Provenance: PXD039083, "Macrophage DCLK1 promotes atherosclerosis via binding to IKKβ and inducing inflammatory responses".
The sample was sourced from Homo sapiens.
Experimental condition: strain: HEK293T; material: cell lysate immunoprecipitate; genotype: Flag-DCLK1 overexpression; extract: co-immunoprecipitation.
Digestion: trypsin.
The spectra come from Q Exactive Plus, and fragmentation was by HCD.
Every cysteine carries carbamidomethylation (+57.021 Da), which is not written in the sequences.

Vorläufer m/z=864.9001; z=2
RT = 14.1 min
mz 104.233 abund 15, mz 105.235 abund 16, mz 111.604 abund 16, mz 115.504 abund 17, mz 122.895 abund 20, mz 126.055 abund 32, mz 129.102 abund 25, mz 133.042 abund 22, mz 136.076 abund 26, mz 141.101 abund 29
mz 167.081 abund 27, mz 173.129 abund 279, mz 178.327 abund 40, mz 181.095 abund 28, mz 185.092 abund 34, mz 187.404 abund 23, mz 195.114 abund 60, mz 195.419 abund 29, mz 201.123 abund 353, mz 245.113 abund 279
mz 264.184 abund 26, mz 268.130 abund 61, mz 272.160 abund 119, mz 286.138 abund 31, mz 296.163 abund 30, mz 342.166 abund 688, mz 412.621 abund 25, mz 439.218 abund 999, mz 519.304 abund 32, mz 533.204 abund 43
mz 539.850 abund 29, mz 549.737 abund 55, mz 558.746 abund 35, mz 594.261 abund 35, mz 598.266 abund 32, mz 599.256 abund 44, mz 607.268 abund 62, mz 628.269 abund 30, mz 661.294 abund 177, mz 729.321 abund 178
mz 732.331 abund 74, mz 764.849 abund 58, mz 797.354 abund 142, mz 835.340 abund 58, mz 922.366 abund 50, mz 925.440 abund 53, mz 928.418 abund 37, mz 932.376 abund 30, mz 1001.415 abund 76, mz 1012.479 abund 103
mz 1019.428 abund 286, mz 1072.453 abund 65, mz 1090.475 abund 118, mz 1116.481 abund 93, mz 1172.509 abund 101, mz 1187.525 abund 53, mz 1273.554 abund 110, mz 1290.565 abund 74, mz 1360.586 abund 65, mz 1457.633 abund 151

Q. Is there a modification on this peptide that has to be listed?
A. No.

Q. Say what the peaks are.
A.
| m/z | ion |
|---|---|
| 439.218 | y4+ |
| 342.166 | y3+ |
| 201.123 | b2+ |
| 245.113 | y2+ |
| 173.129 | a2+ |
| 729.321 | y13++ |
| 661.294 | int PSTCSK |
| 1457.633 | y13+ |
| 797.354 | y7+ |
| 272.160 | b3+ |
| 1273.554 | y11+ |
| 1012.479 | y9+ |
| 1172.509 | y10+ |
| 1290.565 | b12+ |
| 1360.586 | y12+ |
| 268.130 | int PST-H2O |
| 195.114 | int PP |
| 764.849 | y14++ |
| 925.440 | y8+ |
| 599.256 | y5+ |
| 533.204 | int PSTCS |
| 185.092 | int PS |
| 286.138 | int PST |
| 628.269 | y11-H2O++ |
| 167.081 | int PS-H2O |
| 133.042 | immonium C(cam) |

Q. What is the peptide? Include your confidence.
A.
  TVAPSTCSKPTCPPPE, confident

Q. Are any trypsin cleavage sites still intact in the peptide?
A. Zero.

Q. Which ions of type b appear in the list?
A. b2, b3 and b12.